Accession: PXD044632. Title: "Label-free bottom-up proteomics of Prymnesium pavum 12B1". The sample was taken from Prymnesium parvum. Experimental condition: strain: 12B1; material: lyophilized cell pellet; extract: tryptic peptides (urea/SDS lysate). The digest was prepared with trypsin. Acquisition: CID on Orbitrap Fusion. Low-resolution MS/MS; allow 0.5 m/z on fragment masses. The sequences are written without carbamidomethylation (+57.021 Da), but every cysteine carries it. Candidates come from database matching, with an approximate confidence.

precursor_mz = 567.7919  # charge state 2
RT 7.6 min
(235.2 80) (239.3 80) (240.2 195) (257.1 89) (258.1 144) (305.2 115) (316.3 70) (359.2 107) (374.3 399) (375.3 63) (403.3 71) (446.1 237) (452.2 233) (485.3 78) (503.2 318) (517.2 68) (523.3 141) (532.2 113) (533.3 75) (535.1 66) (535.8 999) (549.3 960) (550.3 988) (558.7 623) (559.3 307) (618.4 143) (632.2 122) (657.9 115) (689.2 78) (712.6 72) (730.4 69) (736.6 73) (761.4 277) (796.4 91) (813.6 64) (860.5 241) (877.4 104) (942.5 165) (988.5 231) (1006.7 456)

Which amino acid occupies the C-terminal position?
Lysine (K).

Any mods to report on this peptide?
Yes. Reportable: oxidation on M3.

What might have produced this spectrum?
KEM(+15.99)QVEVQK (very high)

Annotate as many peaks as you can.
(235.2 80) [?] (239.3 80) [?] (240.2 195) [b2-H2O] (257.1 89) [y2-H2O] (258.1 144) [b2] (305.2 115) [?] (316.3 70) [?] (359.2 107) [?] (374.3 399) [y3] (375.3 63) [y3 13C] (403.3 71) [?] (446.1 237) [?] (452.2 233) [?] (485.3 78) [y4-H2O] (503.2 318) [y4] (517.2 68) [?] (523.3 141) [?] (532.2 113) [?] (533.3 75) [b4] (535.1 66) [?] (535.8 999) [?] (549.3 960) [?] (550.3 988) [?] (558.7 623) [p-H2O++] (559.3 307) [?] (618.4 143) [?] (632.2 122) [b5] (657.9 115) [?] (689.2 78) [?] (712.6 72) [y6-H2O] (730.4 69) [y6] (736.6 73) [?] (761.4 277) [b6] (796.4 91) [?] (813.6 64) [?] (860.5 241) [b7] (877.4 104) [y7] (942.5 165) [?] (988.5 231) [b8] (1006.7 456) [y8]

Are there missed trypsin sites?
The missed-cleavage count is 1, with no cut after K1.

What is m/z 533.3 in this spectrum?
The ion b4 accounts for m/z 533.3: the first 4 residues (KEMQ), charge 1+.